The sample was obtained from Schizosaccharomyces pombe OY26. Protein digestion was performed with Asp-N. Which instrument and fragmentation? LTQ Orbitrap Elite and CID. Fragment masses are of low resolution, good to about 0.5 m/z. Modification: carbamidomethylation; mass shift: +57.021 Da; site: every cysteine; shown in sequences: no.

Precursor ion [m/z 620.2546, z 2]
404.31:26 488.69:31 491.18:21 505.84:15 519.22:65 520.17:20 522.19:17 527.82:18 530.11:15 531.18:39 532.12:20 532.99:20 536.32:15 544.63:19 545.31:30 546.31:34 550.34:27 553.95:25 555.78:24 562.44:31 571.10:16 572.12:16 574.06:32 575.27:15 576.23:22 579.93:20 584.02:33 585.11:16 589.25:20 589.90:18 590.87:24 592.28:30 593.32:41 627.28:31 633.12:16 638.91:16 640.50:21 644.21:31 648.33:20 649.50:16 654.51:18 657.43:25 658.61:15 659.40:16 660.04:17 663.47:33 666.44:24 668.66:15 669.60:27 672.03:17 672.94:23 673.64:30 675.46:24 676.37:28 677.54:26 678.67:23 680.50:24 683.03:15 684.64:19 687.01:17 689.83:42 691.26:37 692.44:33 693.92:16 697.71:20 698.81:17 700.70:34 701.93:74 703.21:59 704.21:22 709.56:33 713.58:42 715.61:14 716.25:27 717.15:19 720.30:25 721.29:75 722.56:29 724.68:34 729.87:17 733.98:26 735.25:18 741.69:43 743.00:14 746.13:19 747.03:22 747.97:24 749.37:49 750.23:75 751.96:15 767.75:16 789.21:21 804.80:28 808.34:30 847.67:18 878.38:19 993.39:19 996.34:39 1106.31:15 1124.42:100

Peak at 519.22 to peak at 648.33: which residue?
The spacing comes out at 129.11. That corresponds to glutamate (E), residue mass 129.04.

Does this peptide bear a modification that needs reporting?
No modifications to list.

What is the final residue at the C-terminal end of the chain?
Proline, i.e. P.

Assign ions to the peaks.
519.22 -> y(5); 648.33 -> y(6); 749.37 -> y(7); 993.39 -> y(9); 1124.42 -> y(10); 491.18 -> b(4); 592.28 -> b(5); 721.29 -> b(6); 808.34 -> b(7); 996.34 -> b(9); 878.38 -> y(8)-H2O; 520.17 -> y(5)+i

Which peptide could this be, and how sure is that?
1. DMPFTESGMQP | 0.90
2. MDPFTESGMQP | 0.10
Two adjacent residues could be the other way round.

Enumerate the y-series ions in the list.
y5, y6, y7, y9 and y10.

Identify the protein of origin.
Probable DNA-directed RNA polymerase I subunit RPA2 (rpa2, Q9P7X8), residues 920 to 930.

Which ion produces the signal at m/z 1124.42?
m/z 1124.42 is due to y(10), that is, the last 10 residues (MPFTESGMQP), charge 1+.

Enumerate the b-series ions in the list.
b4, b5, b6, b7 and b9.